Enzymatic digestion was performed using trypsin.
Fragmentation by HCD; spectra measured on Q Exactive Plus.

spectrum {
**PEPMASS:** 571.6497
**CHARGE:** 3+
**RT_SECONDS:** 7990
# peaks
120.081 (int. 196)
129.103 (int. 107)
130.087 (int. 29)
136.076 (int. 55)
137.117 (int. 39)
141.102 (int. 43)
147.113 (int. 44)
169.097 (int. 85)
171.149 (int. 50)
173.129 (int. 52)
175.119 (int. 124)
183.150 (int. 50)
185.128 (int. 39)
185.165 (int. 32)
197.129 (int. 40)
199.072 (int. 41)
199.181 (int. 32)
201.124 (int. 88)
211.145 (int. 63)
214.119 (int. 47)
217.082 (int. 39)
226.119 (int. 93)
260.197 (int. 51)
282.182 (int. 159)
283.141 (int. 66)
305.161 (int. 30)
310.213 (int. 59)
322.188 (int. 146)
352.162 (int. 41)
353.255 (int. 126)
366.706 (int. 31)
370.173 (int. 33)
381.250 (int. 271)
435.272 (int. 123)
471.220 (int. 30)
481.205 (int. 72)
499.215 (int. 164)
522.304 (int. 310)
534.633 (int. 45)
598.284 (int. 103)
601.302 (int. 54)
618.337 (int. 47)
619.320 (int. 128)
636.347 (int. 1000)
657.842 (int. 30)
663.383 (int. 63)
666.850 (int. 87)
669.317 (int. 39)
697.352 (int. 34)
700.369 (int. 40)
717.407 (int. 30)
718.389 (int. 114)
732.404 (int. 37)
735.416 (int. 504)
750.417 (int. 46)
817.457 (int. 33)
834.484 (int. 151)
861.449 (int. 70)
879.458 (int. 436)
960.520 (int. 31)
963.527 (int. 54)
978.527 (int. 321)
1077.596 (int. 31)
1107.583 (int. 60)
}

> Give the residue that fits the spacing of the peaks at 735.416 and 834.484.
The separation is 99.068, consistent with valine (V) at residue mass 99.068.

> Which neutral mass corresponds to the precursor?
First m/z − 1.00728, then × 3: 1711.927 Da.

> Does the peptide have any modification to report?
Yes, report deamidation on Q9.

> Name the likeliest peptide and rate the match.
APLVPQGSQ[Deamidated]VVNSLFR
Chance of being right: 99%

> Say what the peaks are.
175.119 (y1) | 322.188 (y2) | 435.272 (y3) | 522.304 (y4) | 636.347 (y5) | 735.416 (y6) | 834.484 (y7) | 963.527 (y8) | 1107.583 (y10) | 666.850 (y12(2+)) | 169.097 (b2) | 282.182 (b3) | 381.250 (b4) | 663.383 (b7) | 750.417 (b8) | 879.458 (b9) | 978.527 (b10) | 1077.596 (b11) | 305.161 (y2-NH3) | 618.337 (y5-H2O) | 619.320 (y5-NH3) | 717.407 (y6-H2O) | 718.389 (y6-NH3) | 817.457 (y7-NH3) | 657.842 (y12-H2O(2+)) | 732.404 (b8-H2O) | 861.449 (b9-H2O) | 960.520 (b10-H2O) | 141.102 (a2) | 353.255 (a4) | 173.129 (SL-CO internal) | 183.150 (PL-CO internal) | 197.129 (VP internal) | 199.072 (SQ[Deamidated]-H2O internal) | 201.124 (SL internal) | 211.145 (PL internal) | 214.119 (VN internal) | 217.082 (SQ[Deamidated] internal) | 226.119 (PQ internal) | 283.141 (PQG internal) | 310.213 (PLV internal) | 370.173 (PQGS internal) | 499.215 (PQGSQ[Deamidated] internal) | 598.284 (PQGSQ[Deamidated]V internal) | 120.081 (F immonium)

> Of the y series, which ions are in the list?
y1, y2, y3, y4, y5, y6, y7, y8, y10 and y12.

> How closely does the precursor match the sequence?
m/z (calc) = 571.6492; error = +0.9 ppm.